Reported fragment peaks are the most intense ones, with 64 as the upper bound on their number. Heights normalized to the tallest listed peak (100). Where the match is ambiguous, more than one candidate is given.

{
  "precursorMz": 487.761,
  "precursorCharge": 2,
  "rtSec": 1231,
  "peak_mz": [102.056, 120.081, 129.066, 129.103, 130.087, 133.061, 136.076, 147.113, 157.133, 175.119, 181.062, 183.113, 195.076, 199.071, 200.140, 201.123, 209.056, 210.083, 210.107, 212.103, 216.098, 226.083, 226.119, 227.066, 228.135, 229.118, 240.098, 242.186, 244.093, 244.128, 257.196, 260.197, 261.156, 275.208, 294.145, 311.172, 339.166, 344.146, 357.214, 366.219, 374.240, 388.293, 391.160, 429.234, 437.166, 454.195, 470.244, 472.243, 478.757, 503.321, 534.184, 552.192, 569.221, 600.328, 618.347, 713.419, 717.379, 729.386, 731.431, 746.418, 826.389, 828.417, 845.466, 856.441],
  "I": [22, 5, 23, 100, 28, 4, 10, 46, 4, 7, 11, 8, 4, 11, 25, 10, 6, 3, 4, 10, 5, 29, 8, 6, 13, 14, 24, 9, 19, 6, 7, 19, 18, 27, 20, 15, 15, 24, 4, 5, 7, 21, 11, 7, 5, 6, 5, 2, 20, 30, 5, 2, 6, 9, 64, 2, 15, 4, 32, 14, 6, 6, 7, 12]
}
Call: ENLDDIKK (confidence 99%)
PTMs: none; Molecular formula: C41H71N11O16; Calculated mass: 973.5080 Da; Bond coverage: 6 of 7
Matched peaks:
  102.056 a1
  129.103 y1-H2O
  130.087 y1-NH3
  147.113 y1
  200.140 internal NL-CO
  201.123 internal LD-CO
  216.098 a2
  226.083 b2-H2O
  227.066 b2-NH3
  228.135 internal NL
  229.118 internal LD
  242.186 internal IK
  244.093 b2
  257.196 y2-H2O
  275.208 y2
  339.166 b3-H2O
  344.146 internal LDD
  357.214 y6-H2O++
  366.219 y6++
  388.293 y3
  454.195 b4-H2O
  472.243 internal DDIK
  478.757 precursor-H2O++
  503.321 y4
  569.221 b5-H2O
  618.347 y5
  713.419 y6-H2O
  731.431 y6
  828.417 b7

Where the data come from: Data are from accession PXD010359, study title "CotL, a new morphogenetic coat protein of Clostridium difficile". The sample analysed here came from Clostridioides difficile 630. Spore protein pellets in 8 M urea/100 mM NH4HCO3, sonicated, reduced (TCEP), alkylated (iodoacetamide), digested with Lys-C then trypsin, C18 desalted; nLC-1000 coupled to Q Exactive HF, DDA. Proteins were subjected to digestion with trypsin. These are HCD spectra acquired on Q Exactive HF.